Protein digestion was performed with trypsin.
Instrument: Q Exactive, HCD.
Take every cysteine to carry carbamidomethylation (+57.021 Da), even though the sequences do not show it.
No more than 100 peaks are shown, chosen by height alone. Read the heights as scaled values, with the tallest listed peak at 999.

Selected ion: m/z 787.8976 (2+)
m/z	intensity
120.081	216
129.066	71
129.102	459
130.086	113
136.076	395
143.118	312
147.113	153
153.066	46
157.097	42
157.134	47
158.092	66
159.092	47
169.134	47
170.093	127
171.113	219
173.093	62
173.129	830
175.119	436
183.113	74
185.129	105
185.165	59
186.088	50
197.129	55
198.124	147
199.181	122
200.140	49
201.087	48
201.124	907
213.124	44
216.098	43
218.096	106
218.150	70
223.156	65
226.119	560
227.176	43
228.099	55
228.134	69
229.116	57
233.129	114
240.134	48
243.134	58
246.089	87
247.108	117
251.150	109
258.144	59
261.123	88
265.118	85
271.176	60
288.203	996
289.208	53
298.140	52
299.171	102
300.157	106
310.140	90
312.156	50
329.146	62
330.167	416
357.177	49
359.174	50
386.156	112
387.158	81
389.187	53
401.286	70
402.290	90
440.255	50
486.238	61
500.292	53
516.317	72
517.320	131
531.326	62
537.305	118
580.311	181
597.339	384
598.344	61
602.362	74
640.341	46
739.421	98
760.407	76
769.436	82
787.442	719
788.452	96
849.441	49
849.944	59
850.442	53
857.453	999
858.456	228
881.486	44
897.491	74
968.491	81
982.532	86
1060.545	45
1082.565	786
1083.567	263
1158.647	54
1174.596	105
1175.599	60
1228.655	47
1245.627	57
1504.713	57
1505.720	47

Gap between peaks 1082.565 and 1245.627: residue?
The match is tyrosine (Y): gap 163.062, residue mass 163.063.

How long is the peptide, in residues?
It contains 13 residues.

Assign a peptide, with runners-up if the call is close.
SLEYPQPYPPDLR, high

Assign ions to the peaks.
imm(Y) (136.076) | y1-NH3+ (158.092) | a2+ (173.129) | y1+ (175.119) | b2-H2O+ (183.113) | int PQ-CO (198.124) | b2+ (201.124) | int PQ (226.119) | int YP-CO (233.129) | int LE (243.134) | int YP (261.123) | y2-NH3+ (271.176) | y2+ (288.203) | y2+ iso1 (289.208) | int PPD (310.140) | b3-H2O+ (312.156) | b3+ (330.167) | int YPQP (486.238) | y5-NH3+ (580.311) | y5+ (597.339) | y5+ iso1 (598.344) | y6+ (760.407) | y7+ (857.453) | y7+ iso1 (858.456) | y8-NH3+ (968.491) | y9+ (1082.565) | y9+ iso1 (1083.567) | y10+ (1245.627)

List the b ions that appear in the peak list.
b2 and b3.

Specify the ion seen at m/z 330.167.
m/z 330.167 is identified as b3+, representing the first 3 residues (SLE), charge 1+.

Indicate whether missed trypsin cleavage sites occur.
None were missed.

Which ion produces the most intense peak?
m/z 857.453 is labelled y7+, which refers to the last 7 residues (PYPPDLR), charge 1+.